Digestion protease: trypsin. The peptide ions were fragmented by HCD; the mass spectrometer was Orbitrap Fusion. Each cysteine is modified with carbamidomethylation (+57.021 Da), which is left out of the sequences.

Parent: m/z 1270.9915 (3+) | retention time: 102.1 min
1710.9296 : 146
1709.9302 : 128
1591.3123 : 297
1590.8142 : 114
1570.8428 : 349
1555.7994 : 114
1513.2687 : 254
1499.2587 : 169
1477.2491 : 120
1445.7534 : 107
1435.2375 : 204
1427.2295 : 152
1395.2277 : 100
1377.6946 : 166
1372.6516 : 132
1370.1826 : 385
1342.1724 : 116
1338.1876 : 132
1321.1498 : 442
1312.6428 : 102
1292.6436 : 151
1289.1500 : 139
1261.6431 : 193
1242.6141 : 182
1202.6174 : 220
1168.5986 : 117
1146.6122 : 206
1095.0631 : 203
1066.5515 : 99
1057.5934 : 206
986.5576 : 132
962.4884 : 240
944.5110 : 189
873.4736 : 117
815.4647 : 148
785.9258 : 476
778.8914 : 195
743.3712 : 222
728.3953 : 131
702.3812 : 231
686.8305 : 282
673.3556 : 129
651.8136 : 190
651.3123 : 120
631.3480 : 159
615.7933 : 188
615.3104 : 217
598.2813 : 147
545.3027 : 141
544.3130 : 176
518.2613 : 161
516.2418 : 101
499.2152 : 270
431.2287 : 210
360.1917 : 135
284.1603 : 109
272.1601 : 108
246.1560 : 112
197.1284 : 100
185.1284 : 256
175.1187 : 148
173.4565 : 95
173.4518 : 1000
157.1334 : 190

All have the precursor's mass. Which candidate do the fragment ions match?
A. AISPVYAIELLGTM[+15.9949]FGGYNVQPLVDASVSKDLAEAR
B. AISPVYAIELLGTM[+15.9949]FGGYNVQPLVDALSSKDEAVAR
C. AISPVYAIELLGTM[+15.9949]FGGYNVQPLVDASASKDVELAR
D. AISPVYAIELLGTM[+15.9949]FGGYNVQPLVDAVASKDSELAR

B, peptide AISPVYAIELLGTM[+15.9949]FGGYNVQPLVDALSSKDEAVAR. Matched b and y ions: 20 for A, 22 for B, 20 for C and 20 for D.

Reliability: 0.99
Interpreted peaks:
175.1187  y1
246.1560  y2
545.3027  y5
962.4884  y9
1146.6122  y11
1261.6431  y12
1570.8428  y15
785.9258  y15^2
1066.5515  y20^2
1095.0631  y21^2
1168.5986  y22^2
1292.6436  y24^2
1321.1498  y25^2
1377.6946  y26^2
1590.8142  y30^2
185.1284  b2
272.1601  b3
631.3480  b6
702.3812  b7
815.4647  b8
944.5110  b9
1057.5934  b10
728.3953  y14-18^2
1289.1500  y25-64^2
1312.6428  y25-17^2
157.1334  a2
284.1603  SPV internal
360.1917  PVY internal
431.2287  PVYA internal
544.3130  PVYAI internal
673.3556  PVYAIE internal
1591.3123  y30^2+i